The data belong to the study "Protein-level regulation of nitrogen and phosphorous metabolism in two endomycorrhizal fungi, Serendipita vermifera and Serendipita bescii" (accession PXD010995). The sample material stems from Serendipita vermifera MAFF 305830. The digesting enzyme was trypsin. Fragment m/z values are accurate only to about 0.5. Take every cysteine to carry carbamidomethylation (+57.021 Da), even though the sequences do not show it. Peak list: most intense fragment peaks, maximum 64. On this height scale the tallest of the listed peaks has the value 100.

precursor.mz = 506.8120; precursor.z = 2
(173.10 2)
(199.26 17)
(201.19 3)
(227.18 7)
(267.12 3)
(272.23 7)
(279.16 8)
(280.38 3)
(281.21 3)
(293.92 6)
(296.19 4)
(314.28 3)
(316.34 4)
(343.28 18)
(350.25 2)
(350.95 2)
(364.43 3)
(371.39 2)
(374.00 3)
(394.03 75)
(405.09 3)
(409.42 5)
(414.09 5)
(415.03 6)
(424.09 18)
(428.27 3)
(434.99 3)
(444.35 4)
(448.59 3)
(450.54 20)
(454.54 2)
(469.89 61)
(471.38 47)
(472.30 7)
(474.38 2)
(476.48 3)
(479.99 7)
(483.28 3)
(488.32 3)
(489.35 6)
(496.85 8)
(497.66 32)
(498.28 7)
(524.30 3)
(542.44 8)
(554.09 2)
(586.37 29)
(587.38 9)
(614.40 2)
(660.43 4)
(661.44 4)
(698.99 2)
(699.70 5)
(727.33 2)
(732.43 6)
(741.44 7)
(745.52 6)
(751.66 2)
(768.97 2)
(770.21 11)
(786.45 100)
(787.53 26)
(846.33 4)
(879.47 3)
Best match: IISLDKAPR
Confidence in the match: 99%
Lower-ranked matches: n/a
Modified residues: none; Monoisotopic mass: 1011.6077 Da; Error: +1.7 ppm; Bond coverage: 7 of 8
Matched peaks:
(173.10 2) = none
(199.26 17) = a2
(201.19 3) = none
(227.18 7) = b2
(267.12 3) = none
(272.23 7) = y2
(279.16 8) = none
(280.38 3) = none
(281.21 3) = none
(293.92 6) = none
(296.19 4) = b3-H2O
(314.28 3) = b3
(316.34 4) = none
(343.28 18) = y3
(350.25 2) = none
(350.95 2) = none
(364.43 3) = none
(371.39 2) = none
(374.00 3) = none
(394.03 75) = y7++
(405.09 3) = none
(409.42 5) = b4-H2O
(414.09 5) = none
(415.03 6) = none
(424.09 18) = none
(428.27 3) = none
(434.99 3) = none
(444.35 4) = none
(448.59 3) = none
(450.54 20) = y8++
(454.54 2) = none
(469.89 61) = none
(471.38 47) = y4
(472.30 7) = y4 M+1
(474.38 2) = none
(476.48 3) = none
(479.99 7) = none
(483.28 3) = none
(488.32 3) = none
(489.35 6) = none
(496.85 8) = none
(497.66 32) = precursor-H2O++
(498.28 7) = none
(524.30 3) = b5-H2O
(542.44 8) = b5
(554.09 2) = none
(586.37 29) = y5
(587.38 9) = y5 M+1
(614.40 2) = none
(660.43 4) = none
(661.44 4) = none
(698.99 2) = none
(699.70 5) = none
(727.33 2) = none
(732.43 6) = none
(741.44 7) = b7
(745.52 6) = none
(751.66 2) = none
(768.97 2) = none
(770.21 11) = none
(786.45 100) = y7
(787.53 26) = y7 M+1
(846.33 4) = none
(879.47 3) = none